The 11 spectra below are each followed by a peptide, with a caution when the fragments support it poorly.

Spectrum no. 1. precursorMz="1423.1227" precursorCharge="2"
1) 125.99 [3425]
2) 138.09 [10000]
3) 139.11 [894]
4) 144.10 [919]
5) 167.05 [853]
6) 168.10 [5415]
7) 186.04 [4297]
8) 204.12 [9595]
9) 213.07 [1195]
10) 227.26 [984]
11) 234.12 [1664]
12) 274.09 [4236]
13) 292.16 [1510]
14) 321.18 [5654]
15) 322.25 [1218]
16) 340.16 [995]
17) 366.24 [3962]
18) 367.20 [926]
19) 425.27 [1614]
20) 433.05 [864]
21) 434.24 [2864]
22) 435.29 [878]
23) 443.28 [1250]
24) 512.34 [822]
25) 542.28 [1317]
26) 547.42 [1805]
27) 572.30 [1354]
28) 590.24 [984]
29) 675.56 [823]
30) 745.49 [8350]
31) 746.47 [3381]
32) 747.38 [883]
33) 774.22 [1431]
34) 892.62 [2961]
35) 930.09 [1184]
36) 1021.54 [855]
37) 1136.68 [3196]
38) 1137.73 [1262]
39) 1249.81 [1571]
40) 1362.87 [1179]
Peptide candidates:
1) ETETFSDS(+79.97)S(+79.97)PIEIIDEFPTLISSK	low
2) ETETFS(+79.97)DSS(+79.97)PIEIIDEFPTLISSK	very low
3) ETET(+79.97)FSDSS(+79.97)PIEIIDEFPTLISSK	very low
4) ET(+79.97)ETFSDSS(+79.97)PIEIIDEFPTLISSK	very low
Too few site-determining ions to place the modification firmly.
Assignments (best match): [(745.49, "y7+"), (321.18, "y3+"), (746.47, "y7+ isotope"), (1136.68, "y10+"), (892.62, "y8+"), (434.24, "y4+"), (547.42, "y5+"), (234.12, "y2+"), (1249.81, "y11+"), (1137.73, "y10+ isotope"), (443.28, "b4-H2O+"), (213.07, "b2-H2O+"), (1362.87, "y12+"), (590.24, "b5-H2O+"), (435.29, "y4+ isotope"), (433.05, "a4+"), (1021.54, "y9+")]

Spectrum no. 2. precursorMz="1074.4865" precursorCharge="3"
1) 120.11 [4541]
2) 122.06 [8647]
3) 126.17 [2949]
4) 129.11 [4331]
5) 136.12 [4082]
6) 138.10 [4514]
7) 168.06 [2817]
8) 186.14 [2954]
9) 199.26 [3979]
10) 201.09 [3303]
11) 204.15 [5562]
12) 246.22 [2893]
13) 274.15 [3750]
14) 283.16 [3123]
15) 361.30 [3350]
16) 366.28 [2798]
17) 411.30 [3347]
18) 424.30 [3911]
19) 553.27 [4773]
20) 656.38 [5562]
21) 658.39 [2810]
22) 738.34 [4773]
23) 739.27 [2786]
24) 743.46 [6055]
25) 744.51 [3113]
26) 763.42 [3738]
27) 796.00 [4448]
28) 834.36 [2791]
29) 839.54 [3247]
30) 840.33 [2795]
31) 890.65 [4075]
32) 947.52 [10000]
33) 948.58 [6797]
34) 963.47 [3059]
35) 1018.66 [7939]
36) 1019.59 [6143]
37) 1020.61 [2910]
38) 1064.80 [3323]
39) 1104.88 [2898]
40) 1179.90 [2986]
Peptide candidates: none found

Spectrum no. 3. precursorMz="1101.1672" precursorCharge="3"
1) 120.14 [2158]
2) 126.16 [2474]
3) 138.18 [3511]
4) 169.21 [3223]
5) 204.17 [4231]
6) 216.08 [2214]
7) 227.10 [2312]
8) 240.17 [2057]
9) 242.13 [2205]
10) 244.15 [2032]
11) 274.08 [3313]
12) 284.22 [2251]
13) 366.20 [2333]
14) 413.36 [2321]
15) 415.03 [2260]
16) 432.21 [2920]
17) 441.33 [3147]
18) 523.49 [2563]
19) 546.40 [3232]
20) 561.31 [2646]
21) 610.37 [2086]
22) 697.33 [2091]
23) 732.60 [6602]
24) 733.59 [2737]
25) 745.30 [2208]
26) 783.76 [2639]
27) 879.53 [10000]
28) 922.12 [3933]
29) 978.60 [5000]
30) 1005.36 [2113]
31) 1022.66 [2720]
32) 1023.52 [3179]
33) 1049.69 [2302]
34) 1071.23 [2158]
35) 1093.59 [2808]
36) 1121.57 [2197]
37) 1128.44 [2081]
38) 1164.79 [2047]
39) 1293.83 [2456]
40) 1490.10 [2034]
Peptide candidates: no peptide assigned

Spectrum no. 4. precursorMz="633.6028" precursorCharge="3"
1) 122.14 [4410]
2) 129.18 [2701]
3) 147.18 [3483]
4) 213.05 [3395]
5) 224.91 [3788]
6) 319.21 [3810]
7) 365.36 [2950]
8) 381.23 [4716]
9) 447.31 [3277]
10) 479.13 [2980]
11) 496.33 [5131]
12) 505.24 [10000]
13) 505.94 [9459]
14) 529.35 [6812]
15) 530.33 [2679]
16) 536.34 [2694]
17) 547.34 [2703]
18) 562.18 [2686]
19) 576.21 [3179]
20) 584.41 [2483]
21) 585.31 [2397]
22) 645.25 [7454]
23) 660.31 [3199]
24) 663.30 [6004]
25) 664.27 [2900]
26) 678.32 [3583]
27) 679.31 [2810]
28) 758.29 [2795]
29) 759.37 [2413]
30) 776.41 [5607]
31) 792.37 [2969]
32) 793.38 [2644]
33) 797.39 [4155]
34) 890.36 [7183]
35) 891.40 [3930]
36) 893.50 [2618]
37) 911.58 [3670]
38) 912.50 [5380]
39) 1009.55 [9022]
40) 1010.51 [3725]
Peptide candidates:
1) SHSS(+79.97)PSLNPDTS(+79.97)PITAK	moderate
2) SHS(+79.97)SPSLNPDTS(+79.97)PITAK	very low
3) SHSS(+79.97)PSLNPDT(+79.97)SPITAK	very low
Too few site-determining ions to place the modification firmly.
Protein: PH and SEC7 domain-containing protein 3 (PSD3, Q9NYI0)
Assignments (best match): [(505.24, "y9++"), (1009.55, "y9+"), (645.25, "b6-H2O+"), (890.36, "b8+"), (529.35, "y5+"), (663.30, "b6+"), (776.41, "b7+"), (912.50, "y8+"), (381.23, "b4-H3PO4+"), (797.39, "y7+"), (891.40, "b8+ isotope"), (319.21, "y3+"), (1010.51, "y9+ isotope"), (678.32, "b7-H3PO4+"), (147.18, "y1+"), (576.21, "b5+"), (479.13, "b4+"), (792.37, "b8-H3PO4+ or b15-H3PO4++"), (664.27, "b6+ isotope"), (758.29, "b7-H2O+"), (129.18, "y1-H2O+"), (562.18, "y10++"), (530.33, "y5+ isotope")]

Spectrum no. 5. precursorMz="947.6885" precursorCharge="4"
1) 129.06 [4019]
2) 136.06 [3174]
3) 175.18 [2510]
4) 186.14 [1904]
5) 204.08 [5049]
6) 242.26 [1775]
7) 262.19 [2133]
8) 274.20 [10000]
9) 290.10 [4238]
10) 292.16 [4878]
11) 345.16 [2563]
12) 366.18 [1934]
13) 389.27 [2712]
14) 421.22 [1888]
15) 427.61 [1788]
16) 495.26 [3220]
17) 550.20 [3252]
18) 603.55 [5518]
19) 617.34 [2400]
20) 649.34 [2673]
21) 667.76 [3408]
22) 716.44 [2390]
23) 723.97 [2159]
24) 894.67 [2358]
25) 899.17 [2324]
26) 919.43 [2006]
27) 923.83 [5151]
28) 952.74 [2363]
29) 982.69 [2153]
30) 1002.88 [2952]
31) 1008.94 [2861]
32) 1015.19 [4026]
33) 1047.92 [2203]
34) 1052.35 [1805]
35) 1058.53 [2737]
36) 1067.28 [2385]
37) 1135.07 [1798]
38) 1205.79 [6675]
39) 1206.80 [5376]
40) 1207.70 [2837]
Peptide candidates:
1) GS(+79.97)YMEVEDNRS(+79.97)QVETDDLILKPGVVHVIDVDR	high
2) GS(+79.97)YMEVEDNRSQVET(+79.97)DDLILKPGVVHVIDVDR	very low
Too few site-determining ions to place the modification firmly.
Protein: Aquaporin-4 (AQP4, P55087)
Assignments (best match): [(1205.79, "y11+"), (603.55, "y11++"), (1206.80, "y11+ isotope"), (290.10, "y2+"), (550.20, "b5-H3PO4+"), (136.06, "Y immonium"), (1002.88, "y18++"), (1058.53, "b17++"), (389.27, "y3+"), (649.34, "b6-H3PO4+"), (175.18, "y1+"), (617.34, "y5+"), (716.44, "y6+"), (1067.28, "y19++"), (894.67, "y16++ or b15-H3PO4++"), (1047.92, "y27+++"), (723.97, "y13++"), (421.22, "b4-H3PO4+"), (427.61, "y7++")]

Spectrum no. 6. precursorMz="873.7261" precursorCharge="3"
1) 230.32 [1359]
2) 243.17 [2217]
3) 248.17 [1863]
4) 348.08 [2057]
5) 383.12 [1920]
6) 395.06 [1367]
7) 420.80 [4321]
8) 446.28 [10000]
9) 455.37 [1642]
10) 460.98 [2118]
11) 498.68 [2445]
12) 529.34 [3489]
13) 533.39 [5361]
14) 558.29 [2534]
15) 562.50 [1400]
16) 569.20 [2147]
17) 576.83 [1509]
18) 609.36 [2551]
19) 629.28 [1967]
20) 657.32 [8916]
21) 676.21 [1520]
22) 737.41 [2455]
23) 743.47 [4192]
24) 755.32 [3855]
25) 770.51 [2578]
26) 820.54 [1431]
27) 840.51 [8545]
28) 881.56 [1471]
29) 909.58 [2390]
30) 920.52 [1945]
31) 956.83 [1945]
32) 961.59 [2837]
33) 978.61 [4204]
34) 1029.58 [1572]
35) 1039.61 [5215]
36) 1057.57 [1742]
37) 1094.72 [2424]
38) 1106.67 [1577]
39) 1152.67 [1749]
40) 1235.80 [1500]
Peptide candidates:
1) T(+79.97)PS(+79.97)PLVLEGTIEQSS(+79.97)PPLSPTTK	high
2) T(+79.97)PS(+79.97)PLVLEGTIEQS(+79.97)SPPLSPTTK	very low
Too few site-determining ions to place the modification firmly.
Protein: Lymphocyte-specific protein 1 (LSP1, P33241)
Assignments (best match): [(446.28, "y4+"), (657.32, "b6-H3PO4+"), (840.51, "y8+"), (533.39, "y5+"), (420.80, "y8++"), (978.61, "b17-H2O++"), (743.47, "y7+"), (755.32, "b6+"), (770.51, "b7-H3PO4+"), (558.29, "b5-H3PO4+"), (909.58, "y9-H3PO4+"), (348.08, "b3-H3PO4+"), (248.17, "y2+"), (1057.57, "b10-H3PO4+"), (455.37, "y9-H3PO4++"), (676.21, "y12++"), (881.56, "b15-H2O++")]

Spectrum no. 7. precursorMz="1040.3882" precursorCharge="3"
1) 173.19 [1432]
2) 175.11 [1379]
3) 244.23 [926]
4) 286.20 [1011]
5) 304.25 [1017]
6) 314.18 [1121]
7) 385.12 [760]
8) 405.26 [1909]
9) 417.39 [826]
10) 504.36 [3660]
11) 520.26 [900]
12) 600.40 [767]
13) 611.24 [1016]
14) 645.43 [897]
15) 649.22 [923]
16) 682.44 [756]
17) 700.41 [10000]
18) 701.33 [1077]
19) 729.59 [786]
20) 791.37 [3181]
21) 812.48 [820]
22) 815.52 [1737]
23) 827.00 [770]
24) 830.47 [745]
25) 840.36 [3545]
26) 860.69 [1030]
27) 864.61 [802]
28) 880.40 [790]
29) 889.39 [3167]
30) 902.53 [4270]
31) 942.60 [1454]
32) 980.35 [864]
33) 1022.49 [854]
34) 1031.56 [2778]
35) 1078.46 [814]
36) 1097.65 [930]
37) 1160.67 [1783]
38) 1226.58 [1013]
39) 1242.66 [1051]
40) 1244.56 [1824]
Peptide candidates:
1) TALETESQDS(+79.97)AEPS(+79.97)GS(+79.97)EEESDPVSLER	low
2) TALETES(+79.97)QDSAEPS(+79.97)GS(+79.97)EEESDPVSLER	very low
3) TALET(+79.97)ESQDSAEPS(+79.97)GS(+79.97)EEESDPVSLER	very low
Too few site-determining ions to place the modification firmly.
Protein: Nestin (NES, P48681)
Assignments (best match): [(700.41, "y6+"), (902.53, "y8+"), (504.36, "y4+"), (840.36, "y15-H3PO4++ or y14++"), (889.39, "y15++"), (1031.56, "y9+"), (1244.56, "b12-H3PO4+"), (1160.67, "y10+"), (815.52, "y7+"), (173.19, "b2+"), (175.11, "y1+"), (701.33, "y6+ isotope"), (304.25, "y2+"), (286.20, "b3+ or y2-H2O+"), (645.43, "b6+"), (980.35, "b17++"), (417.39, "y3+"), (880.40, "y15-H2O++"), (682.44, "y6-H2O+")]

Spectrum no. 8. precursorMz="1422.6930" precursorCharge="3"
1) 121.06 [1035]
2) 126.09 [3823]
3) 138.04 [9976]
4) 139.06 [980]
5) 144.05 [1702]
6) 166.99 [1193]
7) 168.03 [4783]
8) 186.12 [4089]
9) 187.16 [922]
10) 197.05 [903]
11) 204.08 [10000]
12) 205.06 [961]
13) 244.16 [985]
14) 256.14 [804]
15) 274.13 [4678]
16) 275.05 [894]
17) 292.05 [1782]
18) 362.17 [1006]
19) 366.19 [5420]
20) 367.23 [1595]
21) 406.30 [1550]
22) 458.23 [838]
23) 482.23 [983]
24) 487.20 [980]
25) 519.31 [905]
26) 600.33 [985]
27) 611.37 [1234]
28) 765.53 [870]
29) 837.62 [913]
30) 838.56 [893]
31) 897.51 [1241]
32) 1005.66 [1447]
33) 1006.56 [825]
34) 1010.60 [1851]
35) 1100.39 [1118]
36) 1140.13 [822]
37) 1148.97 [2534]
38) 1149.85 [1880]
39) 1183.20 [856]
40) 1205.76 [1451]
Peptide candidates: unassigned

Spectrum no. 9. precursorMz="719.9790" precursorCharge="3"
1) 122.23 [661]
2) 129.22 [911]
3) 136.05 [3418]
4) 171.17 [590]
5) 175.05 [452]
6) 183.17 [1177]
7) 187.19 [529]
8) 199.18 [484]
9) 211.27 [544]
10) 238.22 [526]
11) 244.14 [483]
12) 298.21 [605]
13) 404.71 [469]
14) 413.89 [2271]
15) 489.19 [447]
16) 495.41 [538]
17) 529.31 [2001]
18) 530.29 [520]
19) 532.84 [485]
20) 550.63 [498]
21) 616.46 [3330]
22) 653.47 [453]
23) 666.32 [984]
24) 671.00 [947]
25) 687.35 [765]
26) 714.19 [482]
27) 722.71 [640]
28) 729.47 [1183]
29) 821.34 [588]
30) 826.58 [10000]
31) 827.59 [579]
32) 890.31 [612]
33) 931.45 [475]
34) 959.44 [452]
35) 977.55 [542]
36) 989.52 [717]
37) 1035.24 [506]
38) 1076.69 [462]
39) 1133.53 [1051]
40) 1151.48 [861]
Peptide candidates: no reliable match

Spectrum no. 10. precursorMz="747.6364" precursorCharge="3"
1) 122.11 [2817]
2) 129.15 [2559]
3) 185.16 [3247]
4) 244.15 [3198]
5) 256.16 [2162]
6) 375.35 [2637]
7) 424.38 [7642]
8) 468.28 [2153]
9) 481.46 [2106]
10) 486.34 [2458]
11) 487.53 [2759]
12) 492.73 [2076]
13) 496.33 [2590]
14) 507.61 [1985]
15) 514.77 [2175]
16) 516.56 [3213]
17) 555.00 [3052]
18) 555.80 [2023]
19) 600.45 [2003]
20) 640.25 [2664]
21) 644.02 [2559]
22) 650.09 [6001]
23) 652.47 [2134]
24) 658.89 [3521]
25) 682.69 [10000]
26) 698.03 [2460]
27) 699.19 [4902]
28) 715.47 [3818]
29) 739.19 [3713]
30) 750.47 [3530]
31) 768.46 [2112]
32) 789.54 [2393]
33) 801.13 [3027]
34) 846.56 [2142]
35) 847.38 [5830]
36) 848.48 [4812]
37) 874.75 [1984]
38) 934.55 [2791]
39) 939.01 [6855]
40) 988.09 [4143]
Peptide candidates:
1) VS(+79.97)PSKS(+79.97)PSLS(+79.97)PSPPS(+79.97)PLEK	very low
2) VS(+79.97)PSKSPSLS(+79.97)PS(+79.97)PPS(+79.97)PLEK	very low
3) VS(+79.97)PSKS(+79.97)PSLSPS(+79.97)PPS(+79.97)PLEK	very low
4) VS(+79.97)PSKS(+79.97)PS(+79.97)LSPSPPS(+79.97)PLEK	very low
Too few site-determining ions to place the modification firmly.
Assignments (best match): [(424.38, "y7++"), (939.01, "y17-H3PO4++ or y16++"), (847.38, "y7+"), (988.09, "y17++"), (715.47, "precursor-H3PO4+++"), (750.47, "y6+"), (516.56, "y9++"), (934.55, "y8+"), (375.35, "y7-H3PO4++"), (129.15, "y1-H2O+"), (698.03, "b12++"), (486.34, "y4+"), (652.47, "y6-H3PO4+"), (481.46, "b5-H3PO4+")]

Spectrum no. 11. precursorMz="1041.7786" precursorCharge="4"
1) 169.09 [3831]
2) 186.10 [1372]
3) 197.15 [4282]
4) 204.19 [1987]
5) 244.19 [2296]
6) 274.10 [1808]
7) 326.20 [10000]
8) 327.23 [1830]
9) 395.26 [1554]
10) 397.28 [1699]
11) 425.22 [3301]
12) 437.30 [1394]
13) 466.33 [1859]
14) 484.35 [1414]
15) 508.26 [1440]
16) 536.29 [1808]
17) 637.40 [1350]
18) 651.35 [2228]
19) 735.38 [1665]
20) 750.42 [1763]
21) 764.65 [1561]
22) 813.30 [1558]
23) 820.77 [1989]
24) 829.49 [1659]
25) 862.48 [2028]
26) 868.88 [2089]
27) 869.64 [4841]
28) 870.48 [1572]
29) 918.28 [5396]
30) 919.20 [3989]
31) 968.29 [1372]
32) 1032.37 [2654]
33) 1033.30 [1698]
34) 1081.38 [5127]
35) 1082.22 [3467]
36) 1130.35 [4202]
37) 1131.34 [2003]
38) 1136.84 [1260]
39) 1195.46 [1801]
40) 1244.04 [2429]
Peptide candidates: no confident match

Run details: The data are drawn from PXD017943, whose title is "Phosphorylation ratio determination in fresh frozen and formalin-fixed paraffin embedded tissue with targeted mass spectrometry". The sample analysed here came from Homo sapiens. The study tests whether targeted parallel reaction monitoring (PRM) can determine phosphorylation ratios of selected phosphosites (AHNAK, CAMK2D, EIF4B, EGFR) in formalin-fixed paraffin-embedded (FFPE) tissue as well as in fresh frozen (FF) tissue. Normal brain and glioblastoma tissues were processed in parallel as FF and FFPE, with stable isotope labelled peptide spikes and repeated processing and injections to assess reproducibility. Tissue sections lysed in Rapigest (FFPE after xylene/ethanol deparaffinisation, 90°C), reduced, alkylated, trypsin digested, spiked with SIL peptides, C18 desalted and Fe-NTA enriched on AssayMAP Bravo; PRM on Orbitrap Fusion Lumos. Instrument: Orbitrap Fusion Lumos. Fragments were measured at unit resolution, so match them within 0.5 m/z.